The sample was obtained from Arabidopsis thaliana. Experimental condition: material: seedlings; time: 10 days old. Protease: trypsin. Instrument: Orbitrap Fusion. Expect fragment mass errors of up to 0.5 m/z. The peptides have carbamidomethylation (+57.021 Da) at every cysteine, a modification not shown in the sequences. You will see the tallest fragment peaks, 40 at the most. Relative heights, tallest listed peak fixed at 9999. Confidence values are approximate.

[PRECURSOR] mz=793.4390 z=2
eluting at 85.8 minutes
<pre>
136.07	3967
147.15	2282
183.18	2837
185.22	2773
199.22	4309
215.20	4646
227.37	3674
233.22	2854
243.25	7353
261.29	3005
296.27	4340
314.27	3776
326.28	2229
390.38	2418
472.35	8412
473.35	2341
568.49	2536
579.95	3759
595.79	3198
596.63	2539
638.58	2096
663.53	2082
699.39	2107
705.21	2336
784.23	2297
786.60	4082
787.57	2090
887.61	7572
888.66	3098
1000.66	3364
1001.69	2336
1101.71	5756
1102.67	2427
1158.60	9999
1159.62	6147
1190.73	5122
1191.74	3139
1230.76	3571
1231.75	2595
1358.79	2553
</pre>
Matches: {"ELLETITSNLPLDK": "near certain, 99%"}
Formula: C70H120N16O25 | Error: +1.5 ppm | Share of listed intensity explained: 45% | Cleavages seen: 8 of 13 | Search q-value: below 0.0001 | Residues the ladder does not order: E1-L2, S8-L10, P11-D13
Annotation:
y1 147.15
y4 472.35
y7 786.60
y8 887.61
y9 1000.66
y10 1101.71
y11 1230.76
b2 243.25
y12-H2O^2 663.53
a2 215.20
b5-H2O or y5-NH3 568.49
y6 or b6 699.39
y4 iso1 473.35
y7 iso1 787.57
y8 iso1 888.66
y10 iso1 1102.67
y11 iso1 1231.75